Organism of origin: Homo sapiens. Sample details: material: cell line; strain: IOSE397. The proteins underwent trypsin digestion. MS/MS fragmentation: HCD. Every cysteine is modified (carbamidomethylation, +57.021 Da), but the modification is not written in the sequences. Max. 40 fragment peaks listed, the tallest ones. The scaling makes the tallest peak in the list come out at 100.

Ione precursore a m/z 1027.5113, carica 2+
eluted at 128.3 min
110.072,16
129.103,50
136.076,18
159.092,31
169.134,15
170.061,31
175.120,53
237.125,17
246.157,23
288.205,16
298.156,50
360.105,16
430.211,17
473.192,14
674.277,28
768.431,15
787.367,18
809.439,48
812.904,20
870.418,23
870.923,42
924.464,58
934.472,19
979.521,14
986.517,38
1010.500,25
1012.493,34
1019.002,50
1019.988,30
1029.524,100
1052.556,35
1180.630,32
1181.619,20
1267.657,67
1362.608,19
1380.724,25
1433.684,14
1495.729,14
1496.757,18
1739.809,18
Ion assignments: y1 +R (175.120) | y2 +I (288.205) | y6 (809.439) | y7 +D (924.464) | y8 +K (1052.556) | y9 +Q (1180.630) | y10 +S (1267.657) | y11 +I (1380.724) | y12 +D (1495.729) | y13 2+ +E (812.904) | y14 +D (1739.809) | y14 2+ (870.418) | y15 2+ +K (934.472) | b3 +WKD (430.211) | b5 +ED (674.277) | b6 +I (787.367) | b2-NH3 (298.156) | precursor-NH3 2+ (1019.002) | int(DED) (360.105) | int(DEDI) (473.192) | immonium Y (136.076) | immonium W (159.092) | y14 2+ isotope (870.923)
Best candidate: WKDEDISQKDMYNIIR
Match confidence: confident
Modifications: none
Calculated mass: 2052.9939 Da
Precursor mass error: +6.9 ppm
Explained intensity: 60%
Cleavages seen: 12 of 15
Protein: Holocytochrome c-type synthase (HCCS, P53701)
Location: 137-152
Observed mass: 2053.008 Da
Residues whose order the peaks leave open: M11-I14